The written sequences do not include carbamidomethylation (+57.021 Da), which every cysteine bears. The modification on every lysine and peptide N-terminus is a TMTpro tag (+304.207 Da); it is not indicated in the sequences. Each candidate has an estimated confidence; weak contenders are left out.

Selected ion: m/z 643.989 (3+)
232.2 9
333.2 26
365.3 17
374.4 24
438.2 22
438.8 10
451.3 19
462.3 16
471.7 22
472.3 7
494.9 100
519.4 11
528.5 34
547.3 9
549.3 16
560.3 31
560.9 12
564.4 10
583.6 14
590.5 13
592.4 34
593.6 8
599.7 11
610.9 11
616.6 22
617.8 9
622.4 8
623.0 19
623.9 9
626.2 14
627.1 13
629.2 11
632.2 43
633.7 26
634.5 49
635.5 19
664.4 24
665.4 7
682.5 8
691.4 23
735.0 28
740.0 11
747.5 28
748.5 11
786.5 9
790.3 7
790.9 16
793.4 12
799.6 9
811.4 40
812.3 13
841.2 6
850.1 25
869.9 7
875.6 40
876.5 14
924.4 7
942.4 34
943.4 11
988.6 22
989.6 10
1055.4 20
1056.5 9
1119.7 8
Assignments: y2 +GR = 232.2, y3 +T = 333.2, y4 +E = 462.3, y5 +S = 549.3, y6 +D = 664.4, y7 +M(+15.99) = 811.4, y8 +M = 942.4, y8^2 = 471.7, y9 +L = 1055.4, y9^2 = 528.5, y10^2 +Q = 592.4, b2 +IE = 547.3, b4 +SI = 747.5, b5 +Q = 875.6, b6 +L = 988.6, b6^2 = 494.9, b7 +M = 1119.7, b7^2 = 560.3, b9^2 +M(+15.99)D = 691.4, b10^2 +S = 735.0, b11^2 +E = 799.6, b12^2 +T = 850.1, y7-18 = 793.4, y8-18 = 924.4, b9-18^2 = 682.5, b11-18^2 = 790.3, b12-18^2 = 841.2, a2 or y9-18^2 = 519.4, y6 isotope = 665.4, b4 isotope = 748.5, y7 isotope = 812.3, b5 isotope = 876.5, y8 isotope = 943.4, b6 isotope = 989.6, y9 isotope = 1056.5
Proposed peptides:
  IESIQLMM(+15.99)DSETGR (0.99)
Mods: oxidation on M8
Chemical formula: C73[13C]7H137N19[15N]2O29S2
Intensity explained: 61%
Backbone bonds with an ion: 10 of 13
Source protein: RNA-binding protein 39 (RBM39, Q14498)
Protein positions: 276-289
Species: Homo sapiens
Order not shown by the fragments: I1-E2, S3-I4, G13-R14

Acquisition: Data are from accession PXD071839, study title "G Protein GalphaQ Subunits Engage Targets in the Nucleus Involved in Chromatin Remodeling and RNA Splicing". The sample under study is from Homo sapiens. Sample details: strain: HEK293A; material: cells; extract: streptavidin pulldown of biotinylated proteins; multiplexed conditions: Galphaq(Q209L)-TurboID, Galphaq(wild type)-TurboID, TurboID-CaaX control. Protease for the digest: trypsin. Which instrument and fragmentation? Orbitrap Fusion and CID. Fragment tolerance: 0.5 m/z.